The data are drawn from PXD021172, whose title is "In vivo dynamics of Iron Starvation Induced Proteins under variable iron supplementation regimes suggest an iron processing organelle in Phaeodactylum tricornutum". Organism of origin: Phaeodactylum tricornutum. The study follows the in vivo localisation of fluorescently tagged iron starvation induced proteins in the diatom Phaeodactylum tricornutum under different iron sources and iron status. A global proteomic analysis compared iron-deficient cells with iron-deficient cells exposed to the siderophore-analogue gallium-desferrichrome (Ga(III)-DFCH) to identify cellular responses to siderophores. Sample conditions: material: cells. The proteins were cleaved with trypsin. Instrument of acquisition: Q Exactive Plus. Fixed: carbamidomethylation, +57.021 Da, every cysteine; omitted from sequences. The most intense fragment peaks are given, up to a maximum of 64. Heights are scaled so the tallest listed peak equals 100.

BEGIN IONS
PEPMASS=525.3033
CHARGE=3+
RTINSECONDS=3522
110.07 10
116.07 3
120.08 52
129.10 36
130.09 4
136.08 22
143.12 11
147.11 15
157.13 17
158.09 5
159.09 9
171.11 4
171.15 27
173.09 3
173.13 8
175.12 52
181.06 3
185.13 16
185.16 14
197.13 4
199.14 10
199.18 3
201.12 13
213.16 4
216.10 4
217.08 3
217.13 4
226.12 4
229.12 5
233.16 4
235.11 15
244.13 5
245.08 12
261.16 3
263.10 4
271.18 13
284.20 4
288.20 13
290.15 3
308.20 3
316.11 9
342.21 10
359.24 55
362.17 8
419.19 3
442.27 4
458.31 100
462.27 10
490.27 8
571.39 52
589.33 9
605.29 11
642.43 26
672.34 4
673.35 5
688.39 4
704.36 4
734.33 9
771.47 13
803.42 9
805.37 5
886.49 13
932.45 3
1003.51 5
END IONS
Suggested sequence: VVKDFVDEAIVAIR [0.99]
PTMs: none
Elemental formula: C72H120N18O21
Monoisotopic mass: 1572.8875 Da
Precursor mass error: +0.3 ppm
Matched intensity: 73%
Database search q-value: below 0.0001
Organism: Phaeodactylum tricornutum
Neutral mass: 1572.888 Da
Order taken from the database: K3-D4
Matched peaks: 120.08 -> imm(F), 143.12 -> VA-CO internal, 157.13 -> AI-CO internal, 158.09 -> y1-NH3+, 171.11 -> VA internal, 171.15 -> a2+, 175.12 -> y1+, 185.13 -> AI internal, 185.16 -> IV-CO internal, 199.14 -> b2+, 213.16 -> IV internal, 217.08 -> DE-CO internal, 235.11 -> DF-CO internal, 244.13 -> KD internal, 245.08 -> DE internal, 263.10 -> DF internal, 271.18 -> y2-NH3+, 284.20 -> AIV internal, 288.20 -> y2+, 316.11 -> DEA internal, 342.21 -> y3-NH3+, 359.24 -> y3+, 362.17 -> DFV internal, 442.27 -> b4+, 458.31 -> y4+, 490.27 -> VKDF internal, 571.39 -> y5+, 589.33 -> b5+, 642.43 -> y6+, 771.47 -> y7+, 803.42 -> b7+, 886.49 -> y8+, 1003.51 -> b9+